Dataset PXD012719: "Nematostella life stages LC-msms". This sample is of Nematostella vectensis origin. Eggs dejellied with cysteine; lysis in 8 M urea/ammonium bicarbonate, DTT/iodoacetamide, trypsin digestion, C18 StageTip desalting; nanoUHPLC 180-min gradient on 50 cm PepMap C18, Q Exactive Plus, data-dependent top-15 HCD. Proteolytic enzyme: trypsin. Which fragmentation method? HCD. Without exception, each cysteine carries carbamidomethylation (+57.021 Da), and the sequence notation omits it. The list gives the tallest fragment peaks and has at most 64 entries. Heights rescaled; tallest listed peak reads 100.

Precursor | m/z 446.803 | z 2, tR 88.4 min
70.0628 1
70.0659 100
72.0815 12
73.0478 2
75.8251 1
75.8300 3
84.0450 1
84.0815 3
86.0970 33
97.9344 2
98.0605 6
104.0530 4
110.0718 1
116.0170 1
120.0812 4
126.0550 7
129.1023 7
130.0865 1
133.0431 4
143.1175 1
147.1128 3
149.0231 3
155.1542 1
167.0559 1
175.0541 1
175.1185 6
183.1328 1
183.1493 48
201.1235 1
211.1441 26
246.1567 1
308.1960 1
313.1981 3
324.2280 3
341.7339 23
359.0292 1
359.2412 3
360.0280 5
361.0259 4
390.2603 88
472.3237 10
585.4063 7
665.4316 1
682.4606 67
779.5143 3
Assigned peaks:
  175.1185 y1
  246.1567 y2
  359.2412 y3
  472.3237 y4
  585.4063 y5
  682.4606 y6
  341.7339 y6++
  779.5143 y7
  390.2603 y7++
  211.1441 b2
  308.1960 b3
  665.4316 y6-NH3
  183.1493 a2
  324.2280 int. PLL
  70.0659 Imm-P
  86.0970 Imm-L/I
Best candidate: LPPLLLAR
Probability: 99%
Not ruled out: nothing close
Chemical formula: C43H77N11O9 | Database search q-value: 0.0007 | Measured neutral mass: 891.591 Da | Order not fixed by the main ion series: none